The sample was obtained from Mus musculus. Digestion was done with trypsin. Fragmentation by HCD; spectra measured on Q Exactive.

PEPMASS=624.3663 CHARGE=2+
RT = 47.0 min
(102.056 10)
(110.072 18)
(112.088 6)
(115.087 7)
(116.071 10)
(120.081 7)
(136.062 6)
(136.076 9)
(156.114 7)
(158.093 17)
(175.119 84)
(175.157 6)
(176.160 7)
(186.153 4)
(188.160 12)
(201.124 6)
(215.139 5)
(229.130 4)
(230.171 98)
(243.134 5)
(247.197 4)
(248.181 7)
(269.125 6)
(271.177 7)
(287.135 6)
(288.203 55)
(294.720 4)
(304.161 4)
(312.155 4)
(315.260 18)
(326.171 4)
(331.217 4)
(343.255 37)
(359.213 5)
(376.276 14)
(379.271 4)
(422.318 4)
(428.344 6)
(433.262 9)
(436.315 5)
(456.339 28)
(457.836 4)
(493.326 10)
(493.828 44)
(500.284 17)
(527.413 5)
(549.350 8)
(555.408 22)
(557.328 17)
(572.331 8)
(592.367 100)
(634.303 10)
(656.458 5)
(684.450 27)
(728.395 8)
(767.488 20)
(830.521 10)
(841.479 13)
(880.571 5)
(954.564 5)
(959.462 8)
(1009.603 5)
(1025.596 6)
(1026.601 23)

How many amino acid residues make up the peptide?
Residues: 8.

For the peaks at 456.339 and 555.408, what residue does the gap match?
The separation is 99.069, consistent with valine (V) at residue mass 99.068.

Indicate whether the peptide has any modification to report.
Yes - a TMT 6/10/11-plex tag on the N-terminus and oxidation on M5.

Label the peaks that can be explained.
175.12 -> y1, 304.16 -> y2, 343.26 -> b1, 456.34 -> b2, 555.41 -> b3, 684.45 -> b4, 158.09 -> y1-NH3, 287.14 -> y2-NH3, 500.28 -> y4-CH4SO, 728.40 -> y6-CH4SO, 841.48 -> y7-CH4SO, 767.49 -> b5-CH4SO, 880.57 -> b6-CH4SO, 315.26 -> a1, 428.34 -> a2, 527.41 -> a3, 656.46 -> a4, 592.37 -> precursor-CH4SO++, 102.06 -> imm(E), 112.09 -> imm(R-NH3), 230.17 -> intact tag

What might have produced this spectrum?
#1 [TMT6plex]-LIVEM[Oxidation]LER (confident)

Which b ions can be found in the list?
b1, b2, b3 and b4.

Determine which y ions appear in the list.
y1 and y2.